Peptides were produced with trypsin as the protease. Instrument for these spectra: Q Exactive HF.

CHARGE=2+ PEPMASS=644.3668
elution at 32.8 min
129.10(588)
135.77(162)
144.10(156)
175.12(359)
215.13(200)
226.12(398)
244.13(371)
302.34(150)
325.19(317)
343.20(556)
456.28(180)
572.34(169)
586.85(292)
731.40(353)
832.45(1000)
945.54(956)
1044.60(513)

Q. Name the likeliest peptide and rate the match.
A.
* DKVLTEVAEKR, very strong

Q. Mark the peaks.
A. {"y1": 175.12, "y6": 731.40, "y7": 832.45, "y8": 945.54, "y9": 1044.60, "y10++": 586.85, "b2": 244.13, "b3": 343.20, "b4": 456.28, "b2-H2O": 226.12, "b3-H2O": 325.19}

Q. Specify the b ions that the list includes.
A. b2, b3 and b4.

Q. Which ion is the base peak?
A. That peak, m/z 832.45, is y7: the last 7 residues (TEVAEKR), charge 1+.

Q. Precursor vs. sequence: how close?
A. Using the theoretical m/z of 644.3670, one obtains an error of -0.3 ppm.

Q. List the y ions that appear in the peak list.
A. y1, y6, y7, y8, y9 and y10.